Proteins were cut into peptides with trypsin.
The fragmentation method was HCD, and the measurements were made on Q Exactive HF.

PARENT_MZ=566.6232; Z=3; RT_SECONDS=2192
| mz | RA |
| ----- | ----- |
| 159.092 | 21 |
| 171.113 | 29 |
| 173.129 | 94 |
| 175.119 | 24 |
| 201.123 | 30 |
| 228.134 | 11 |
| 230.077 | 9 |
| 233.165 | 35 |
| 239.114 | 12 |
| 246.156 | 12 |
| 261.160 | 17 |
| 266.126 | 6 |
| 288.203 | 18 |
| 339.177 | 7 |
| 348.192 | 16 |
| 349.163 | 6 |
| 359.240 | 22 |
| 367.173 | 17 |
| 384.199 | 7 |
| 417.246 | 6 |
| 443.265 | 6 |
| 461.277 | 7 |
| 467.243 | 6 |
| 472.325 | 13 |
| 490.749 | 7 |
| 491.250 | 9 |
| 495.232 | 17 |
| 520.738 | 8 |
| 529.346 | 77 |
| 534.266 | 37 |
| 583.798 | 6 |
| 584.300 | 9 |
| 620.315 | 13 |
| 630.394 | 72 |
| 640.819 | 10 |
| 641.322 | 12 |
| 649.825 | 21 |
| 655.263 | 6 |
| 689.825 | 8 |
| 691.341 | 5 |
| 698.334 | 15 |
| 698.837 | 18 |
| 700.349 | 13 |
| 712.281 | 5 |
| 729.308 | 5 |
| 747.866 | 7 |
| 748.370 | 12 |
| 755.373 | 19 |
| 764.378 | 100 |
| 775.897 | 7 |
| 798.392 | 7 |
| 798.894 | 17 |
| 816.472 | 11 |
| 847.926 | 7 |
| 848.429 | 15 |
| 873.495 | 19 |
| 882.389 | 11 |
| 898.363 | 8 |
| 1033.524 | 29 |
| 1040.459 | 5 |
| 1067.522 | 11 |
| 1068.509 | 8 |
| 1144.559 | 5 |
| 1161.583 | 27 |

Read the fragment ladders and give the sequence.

The precursor ion (m/z 566.6232, charge 3+) has a neutral mass of 1696.848 Da.

Starting from water plus a proton (19.018), the y series reads from the C-terminus:
y1 175.119: +156.101 = R
y2 246.156: +71.037 = A
y3 359.240: +113.084 = L/I
y4 472.325: +113.085 = L/I
y5 529.346: +57.021 = G
y6 630.394: +101.048 = T
y7 816.472: +186.078 = W
y8 873.495: +57.023 = G
y9 1033.524: +160.029 = C(+57.02)
y10 1161.583: +128.059 = Q
From the last y ion to the intact peptide (MH+): 536.27 = a gap that this step does not resolve

b series (read from the N-terminus; start 1.007, a proton):
b2 171.113: +170.106 = a gap consistent with A + V, or G + L/I
b3 228.134: +57.021 = G
b ion 882.389: +654.255 = a gap that this step does not resolve

From b 228.134, y 1161.583 and the neutral mass: 309.15 = a gap that this step does not resolve

These steps get as far as <gap 170.106>G<gap 309.15>QC(+57.02)GWTGLLAR, leaving the gaps open. I and L are not distinguished.

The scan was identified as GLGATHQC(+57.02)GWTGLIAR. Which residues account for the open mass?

170.106 = GL (calculated 170.106)
309.15 = ATH (calculated 309.144)
Whole peptide: calculated 1696.847 Da, measured 1696.848.

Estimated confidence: near certain, 99%
Interpreted peaks: [(159.09, "immonium W"), (171.11, "b2"), (175.12, "y1"), (228.13, "b3"), (239.11, "int(TH)"), (246.16, "y2"), (266.13, "int(HQ)"), (349.16, "int(THQ-H2O)"), (359.24, "y3"), (367.17, "int(THQ)"), (472.33, "y4"), (529.35, "y5"), (630.39, "y6"), (640.82, "y11-H2O 2+"), (641.32, "y11-H2O 2+ M+1"), (649.83, "y11 2+"), (691.34, "y12-H2O 2+"), (700.35, "y12 2+"), (755.37, "y14-H2O 2+"), (764.38, "y14 2+"), (816.47, "y7"), (873.50, "y8"), (882.39, "b9"), (1033.52, "y9"), (1144.56, "y10-NH3"), (1161.58, "y10")]